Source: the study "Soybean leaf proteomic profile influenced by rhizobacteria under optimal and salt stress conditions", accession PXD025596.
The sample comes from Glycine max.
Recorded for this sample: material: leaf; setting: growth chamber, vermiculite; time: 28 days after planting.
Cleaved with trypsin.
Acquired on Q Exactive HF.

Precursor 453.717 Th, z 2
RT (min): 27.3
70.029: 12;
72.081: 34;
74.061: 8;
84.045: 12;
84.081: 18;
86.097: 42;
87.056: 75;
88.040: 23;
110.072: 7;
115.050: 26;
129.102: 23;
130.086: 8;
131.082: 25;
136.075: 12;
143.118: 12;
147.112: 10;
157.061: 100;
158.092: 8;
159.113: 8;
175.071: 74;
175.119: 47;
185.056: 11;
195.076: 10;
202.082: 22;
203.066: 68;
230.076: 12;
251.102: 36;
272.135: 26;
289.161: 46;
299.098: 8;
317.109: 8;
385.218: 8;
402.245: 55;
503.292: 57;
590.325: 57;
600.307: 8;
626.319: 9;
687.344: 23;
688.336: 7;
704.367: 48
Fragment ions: {"74.061": "immonium T", "86.097": "immonium L/I", "87.056": "immonium N", "88.040": "immonium D", "158.092": "y1-17", "175.071": "a2", "175.119": "y1", "185.056": "b2-18", "202.082": "int. NS", "203.066": "b2", "230.076": "int. DN", "272.135": "y2-17", "289.161": "y2", "299.098": "b3-18", "317.109": "b3", "385.218": "y3-17", "402.245": "y3", "503.292": "y4", "590.325": "y5", "687.344": "y6-17", "704.367": "y6"}
What it could be: {"SDNSTINR": "confident"}
PTMs: none
Chemical formula: C34H59N13O16
Matched intensity: 66%
Bond coverage: 6 of 7
Measured neutral mass: 905.419 Da